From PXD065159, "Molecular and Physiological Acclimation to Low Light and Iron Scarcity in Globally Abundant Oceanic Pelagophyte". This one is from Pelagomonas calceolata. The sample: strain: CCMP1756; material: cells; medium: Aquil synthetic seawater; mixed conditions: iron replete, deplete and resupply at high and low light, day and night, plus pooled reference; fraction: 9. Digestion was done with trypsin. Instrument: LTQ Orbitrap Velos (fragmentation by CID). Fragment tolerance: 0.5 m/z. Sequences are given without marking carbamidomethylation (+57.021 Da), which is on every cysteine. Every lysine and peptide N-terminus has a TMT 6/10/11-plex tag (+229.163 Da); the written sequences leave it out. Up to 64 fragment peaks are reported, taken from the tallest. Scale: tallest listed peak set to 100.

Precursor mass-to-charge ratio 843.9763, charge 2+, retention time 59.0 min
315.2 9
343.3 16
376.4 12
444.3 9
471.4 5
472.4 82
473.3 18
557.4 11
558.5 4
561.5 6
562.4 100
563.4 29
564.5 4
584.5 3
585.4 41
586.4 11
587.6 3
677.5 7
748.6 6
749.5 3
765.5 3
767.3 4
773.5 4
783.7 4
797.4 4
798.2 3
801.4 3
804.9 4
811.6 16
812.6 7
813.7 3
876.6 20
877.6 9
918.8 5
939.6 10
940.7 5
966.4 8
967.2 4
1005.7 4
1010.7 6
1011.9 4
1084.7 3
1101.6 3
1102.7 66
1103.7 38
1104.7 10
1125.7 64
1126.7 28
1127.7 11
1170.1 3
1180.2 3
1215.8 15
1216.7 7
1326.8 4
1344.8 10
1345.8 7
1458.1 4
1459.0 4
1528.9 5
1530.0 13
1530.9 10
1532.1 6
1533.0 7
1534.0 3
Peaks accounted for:
y_1 +K: 376.4
y_2 +W: 562.4
y_3 +D: 677.5
y_4 +A: 748.6
y_6 +GA: 876.6
y_7 +E: 1005.7
y_8 +P: 1102.7
y_9 +L: 1215.8
y_10 +E: 1344.8
b_1 +I: 343.3
b_2 +E: 472.4
b_3 +L: 585.4
b_5 +PE: 811.6
b_7 +GA: 939.6
b_8 +A: 1010.7
b_9 +D: 1125.7
y_5-18: 801.4
y_8-18: 1084.7
y_10-18: 1326.8
a_1: 315.2
a_2: 444.3
a_3: 557.4
b_2 iso1: 473.3
y_2 iso1: 563.4
b_3 iso1: 586.4
y_4 iso1: 749.5
b_5 iso1: 812.6
y_6 iso1: 877.6
b_7 iso1: 940.7
b_8 iso1: 1011.9
y_8 iso1: 1103.7
b_9 iso1: 1126.7
y_9 iso1: 1216.7
y_10 iso1: 1345.8
Putative peptide: IELPEGAADWK, high, 99%
Mods: only the fixed ones | Monoisotopic mass: 1685.9394 Da | Precursor mass error: -0.8 ppm | Matched intensity: 82% | Bonds covered: 9 of 10 | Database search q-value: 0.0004 | Order taken from the database: G6-A7